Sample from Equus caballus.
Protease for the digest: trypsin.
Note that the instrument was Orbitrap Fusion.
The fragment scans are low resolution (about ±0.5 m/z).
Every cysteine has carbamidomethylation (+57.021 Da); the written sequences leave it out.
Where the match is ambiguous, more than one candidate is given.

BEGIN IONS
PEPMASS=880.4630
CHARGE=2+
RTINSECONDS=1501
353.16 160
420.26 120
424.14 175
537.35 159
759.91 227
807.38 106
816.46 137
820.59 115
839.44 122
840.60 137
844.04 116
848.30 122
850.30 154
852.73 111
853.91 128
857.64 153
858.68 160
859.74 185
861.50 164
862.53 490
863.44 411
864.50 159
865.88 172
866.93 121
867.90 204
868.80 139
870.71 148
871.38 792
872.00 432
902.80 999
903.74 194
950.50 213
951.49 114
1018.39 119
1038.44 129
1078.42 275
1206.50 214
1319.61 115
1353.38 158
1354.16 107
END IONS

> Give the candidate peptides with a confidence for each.
QLQALQQSGSSVLSADK [very strong]

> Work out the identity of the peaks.
353.16 (b3-NH3) | 420.26 (y4) | 424.14 (b4-NH3) | 537.35 (b5-NH3) | 759.91 (y15++) | 816.46 (y16++) | 863.44 (y9) | 864.50 (y9 isotope) | 871.38 (parent-H2O++) | 950.50 (y10) | 951.49 (y10 isotope) | 1078.42 (y11) | 1206.50 (y12) | 1319.61 (y13)

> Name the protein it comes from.
Angiotensin-converting enzyme (ACE2, A0A9L0TPT7), residues 96 to 112.